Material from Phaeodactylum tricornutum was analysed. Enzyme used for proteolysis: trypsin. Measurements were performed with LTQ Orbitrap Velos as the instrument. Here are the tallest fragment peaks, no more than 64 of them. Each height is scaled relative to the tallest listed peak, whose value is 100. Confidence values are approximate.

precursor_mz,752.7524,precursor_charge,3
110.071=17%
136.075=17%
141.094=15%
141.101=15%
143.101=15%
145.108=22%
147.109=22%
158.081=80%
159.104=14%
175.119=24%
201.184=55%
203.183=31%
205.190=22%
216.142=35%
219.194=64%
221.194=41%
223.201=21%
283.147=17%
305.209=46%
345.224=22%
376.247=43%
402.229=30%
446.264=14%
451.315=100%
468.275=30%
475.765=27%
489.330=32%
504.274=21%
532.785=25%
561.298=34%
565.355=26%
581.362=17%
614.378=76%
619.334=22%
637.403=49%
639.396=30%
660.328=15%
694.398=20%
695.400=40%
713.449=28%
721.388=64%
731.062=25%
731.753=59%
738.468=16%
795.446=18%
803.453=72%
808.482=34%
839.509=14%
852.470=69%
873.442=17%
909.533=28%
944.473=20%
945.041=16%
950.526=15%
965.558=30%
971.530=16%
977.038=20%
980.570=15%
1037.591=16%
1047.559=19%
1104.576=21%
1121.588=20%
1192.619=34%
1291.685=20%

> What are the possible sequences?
{"[iTRAQ8plex]-GQ[Deamidated]GAIAFGGGAVLGTENK[iTRAQ8plex]": "95%"}

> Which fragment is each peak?
305.209,tag ion
451.315,y1
565.355,y2
619.334,b4
694.398,y3
795.446,y4
803.453,b6
852.470,y5
950.526,b7
965.558,y6
1121.588,b10
1192.619,b11
1291.685,b12

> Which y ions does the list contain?
y1, y2, y3, y4, y5 and y6.

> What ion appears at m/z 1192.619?
Identity of m/z 1192.619: b11 - the first 11 residues (GQGAIAFGGGA), charge 1+.

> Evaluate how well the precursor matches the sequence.
Calculation gives m/z 752.7530, hence an error of -0.8 ppm.